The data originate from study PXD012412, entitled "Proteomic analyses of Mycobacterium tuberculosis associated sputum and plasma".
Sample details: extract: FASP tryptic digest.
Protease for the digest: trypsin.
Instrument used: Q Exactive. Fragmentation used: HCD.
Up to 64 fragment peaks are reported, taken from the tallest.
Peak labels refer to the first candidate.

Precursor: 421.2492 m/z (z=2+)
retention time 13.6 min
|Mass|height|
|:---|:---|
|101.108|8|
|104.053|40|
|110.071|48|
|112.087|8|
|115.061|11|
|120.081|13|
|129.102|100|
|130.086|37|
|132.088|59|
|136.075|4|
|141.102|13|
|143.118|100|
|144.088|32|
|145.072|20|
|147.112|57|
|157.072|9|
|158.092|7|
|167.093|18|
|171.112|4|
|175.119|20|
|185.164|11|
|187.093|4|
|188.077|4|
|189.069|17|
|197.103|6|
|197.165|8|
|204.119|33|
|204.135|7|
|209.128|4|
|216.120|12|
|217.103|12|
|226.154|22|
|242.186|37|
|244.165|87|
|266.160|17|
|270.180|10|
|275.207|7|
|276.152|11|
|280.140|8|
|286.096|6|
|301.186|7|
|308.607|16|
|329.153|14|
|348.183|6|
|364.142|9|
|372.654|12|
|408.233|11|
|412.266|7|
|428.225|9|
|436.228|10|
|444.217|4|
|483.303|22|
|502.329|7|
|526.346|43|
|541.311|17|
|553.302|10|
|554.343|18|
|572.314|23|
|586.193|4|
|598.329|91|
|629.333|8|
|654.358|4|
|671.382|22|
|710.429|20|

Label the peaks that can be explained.
101.108 immonium K
112.087 immonium R-NH3
129.102 y1-H2O+
130.086 y1-NH3+
143.118 a1+
147.112 y1+
171.112 b1+
226.154 y2-H2O+
242.186 a2+
244.165 y2+
270.180 b2+
428.225 internal VGRD
483.303 b4+
572.314 y5+
598.329 b5+
654.358 y6-NH3+
671.382 y6+

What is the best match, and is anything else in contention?
[Carbamidomethyl]-LVGRDPK
Confidence in the match: fairly high, 90%